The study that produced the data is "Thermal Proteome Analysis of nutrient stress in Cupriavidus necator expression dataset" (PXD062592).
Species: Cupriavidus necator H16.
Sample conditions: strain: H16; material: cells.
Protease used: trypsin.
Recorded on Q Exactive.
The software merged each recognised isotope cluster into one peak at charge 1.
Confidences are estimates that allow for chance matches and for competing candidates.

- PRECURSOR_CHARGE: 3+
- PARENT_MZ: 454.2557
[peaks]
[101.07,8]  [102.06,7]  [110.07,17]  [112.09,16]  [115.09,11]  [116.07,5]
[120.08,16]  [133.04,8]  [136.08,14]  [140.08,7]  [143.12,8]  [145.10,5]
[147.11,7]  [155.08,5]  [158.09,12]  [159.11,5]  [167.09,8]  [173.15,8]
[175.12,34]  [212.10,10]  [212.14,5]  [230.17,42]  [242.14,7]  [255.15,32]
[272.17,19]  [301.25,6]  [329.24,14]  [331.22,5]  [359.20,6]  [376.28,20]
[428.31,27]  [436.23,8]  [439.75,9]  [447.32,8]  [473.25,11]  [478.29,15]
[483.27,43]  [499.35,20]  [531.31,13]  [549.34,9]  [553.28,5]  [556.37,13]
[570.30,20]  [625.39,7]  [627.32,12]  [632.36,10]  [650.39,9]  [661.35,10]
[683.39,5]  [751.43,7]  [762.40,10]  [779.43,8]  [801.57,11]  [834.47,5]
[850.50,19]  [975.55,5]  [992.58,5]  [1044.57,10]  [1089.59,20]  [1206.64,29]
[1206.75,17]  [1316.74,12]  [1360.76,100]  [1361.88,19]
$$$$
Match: [+229.1629]-YRETVPNPR 99%
PTMs: a TMT 6/10/11-plex tag on the N-terminus | Theoretical neutral mass: 1359.7462 Da | Error: -0.7 ppm | Share of listed intensity explained: 46% | Protein: Glutamine--fructose-6-phosphate aminotransferase [isomerizing] (glmS, Q0KF06) | Order not fixed by the main ion series: Y1-R2
Interpreted peaks: 102.06 E immonium; 112.09 R-NH3 immonium; 136.08 Y immonium; 158.09 y1-NH3; 175.12 y1; 230.17 whole tag; 242.14 y4^2; 255.15 y2-NH3; 272.17 y2; 439.75 b5^2; 483.27 y4; 549.34 b2; 650.39 a3; 661.35 b3-NH3; 683.39 y6; 751.43 a4; 762.40 b4-NH3; 779.43 b4; 975.55 b6; 1089.59 b7; 1360.76 precursor